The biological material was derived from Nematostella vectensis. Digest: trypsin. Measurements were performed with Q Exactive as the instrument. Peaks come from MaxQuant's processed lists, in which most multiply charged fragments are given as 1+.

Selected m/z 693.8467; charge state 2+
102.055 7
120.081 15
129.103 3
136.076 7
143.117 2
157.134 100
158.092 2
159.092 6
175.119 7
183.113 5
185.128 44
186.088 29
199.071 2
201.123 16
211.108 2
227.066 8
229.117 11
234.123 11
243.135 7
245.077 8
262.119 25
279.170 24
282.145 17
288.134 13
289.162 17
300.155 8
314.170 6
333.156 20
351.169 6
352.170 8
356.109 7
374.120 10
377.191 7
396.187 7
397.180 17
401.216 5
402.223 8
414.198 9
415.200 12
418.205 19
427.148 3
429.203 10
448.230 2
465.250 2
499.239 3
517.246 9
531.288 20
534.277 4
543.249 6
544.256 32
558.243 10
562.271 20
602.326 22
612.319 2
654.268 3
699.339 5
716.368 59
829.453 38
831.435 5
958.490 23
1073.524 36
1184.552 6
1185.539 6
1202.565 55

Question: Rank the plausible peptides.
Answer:
#1 AIEDELNALENR (almost certain, 99%)

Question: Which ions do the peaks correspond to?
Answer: 157.134 [a2]; 716.368 [y6]; 1202.565 [y10]; 185.128 [b2]; 829.453 [y7]; 1073.524 [y9]; 186.088 [NA internal]; 958.490 [y8]; 602.326 [y5]; 531.288 [y4]; 418.205 [y3]; 289.162 [y2]; 374.120 [EDE internal]; 429.203 [b4]; 558.243 [b5]; 227.066 [ED-H2O internal]; 245.077 [ED internal]; 356.109 [EDE-H2O internal]; 243.135 [IE internal]; 175.119 [y1]; 102.055 [Imm-E]; 314.170 [b3]; 1185.539 [y10-NH3]; 1184.552 [y10-H2O]; 699.339 [y6-NH3]; 158.092 [y1-NH3]

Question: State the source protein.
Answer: phosphoenolpyruvate carboxykinase (GTP) (NEMVEDRAFT_v1g166166, A7S416), residues 603 to 614.

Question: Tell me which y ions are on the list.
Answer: y1, y2, y3, y4, y5, y6, y7, y8, y9 and y10.

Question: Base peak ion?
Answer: m/z 157.134 = a2; the first 2 residues (AI), charge 1+, minus CO.